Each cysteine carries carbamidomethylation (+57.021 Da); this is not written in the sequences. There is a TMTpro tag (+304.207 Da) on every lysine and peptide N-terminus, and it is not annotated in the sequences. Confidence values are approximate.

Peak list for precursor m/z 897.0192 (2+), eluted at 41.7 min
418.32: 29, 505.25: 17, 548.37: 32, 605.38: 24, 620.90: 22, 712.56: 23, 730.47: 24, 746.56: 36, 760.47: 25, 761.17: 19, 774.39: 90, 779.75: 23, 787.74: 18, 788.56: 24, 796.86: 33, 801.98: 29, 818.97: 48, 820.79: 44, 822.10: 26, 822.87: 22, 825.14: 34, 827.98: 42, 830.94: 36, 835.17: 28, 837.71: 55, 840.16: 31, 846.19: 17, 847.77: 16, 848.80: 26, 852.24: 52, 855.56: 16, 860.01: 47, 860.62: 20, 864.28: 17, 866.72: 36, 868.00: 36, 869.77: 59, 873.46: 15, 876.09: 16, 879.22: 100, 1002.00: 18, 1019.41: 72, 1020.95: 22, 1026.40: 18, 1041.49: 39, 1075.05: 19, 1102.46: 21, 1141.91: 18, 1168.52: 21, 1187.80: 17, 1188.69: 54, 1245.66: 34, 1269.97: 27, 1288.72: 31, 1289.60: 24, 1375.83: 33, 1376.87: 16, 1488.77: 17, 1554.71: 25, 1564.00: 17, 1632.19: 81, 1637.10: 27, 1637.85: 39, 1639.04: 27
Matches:
* LSPATPTSEGPK - very likely
Explained intensity: 23%
From protein: Zinc finger protein 687 (ZNF687, Q8N1G0)
Location: 373-384
Fragment assignments: 548.37 (y2 +PK); 605.38 (y3 +G); 1019.41 (y7); 1288.72 (y10 +PAT); 1375.83 (y11 +S); 418.32 (b1 +L); 505.25 (b2 +S); 774.39 (b5 +PAT); 1188.69 (b9); 1245.66 (b10 +G); 1289.60 (y10 isotope); 1376.87 (y11 isotope)

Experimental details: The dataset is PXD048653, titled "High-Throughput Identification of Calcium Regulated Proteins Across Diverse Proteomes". The biological material was derived from Homo sapiens. Proteome integral solubility alteration (PISA) thermal stability assays were used to find proteins whose thermostability changes with calcium, across human cell lysate, yeast lysate and mouse mitochondria. In these runs, HEK293T lysates treated with EGTA, calcium, magnesium or calcium plus magnesium were heated over a 42-62 °C gradient, and the soluble fractions were TMTpro-multiplexed and fractionated. Recorded for this sample: strain: HEK293T; material: cell lysate, soluble fraction after heating; treatment: thermal gradient 42-62 °C (PISA); fraction: 3. Proteins were proteolysed with trypsin. Fragmentation was carried out by CID, with Orbitrap Eclipse as the instrument. Fragment tolerance: 0.5 m/z.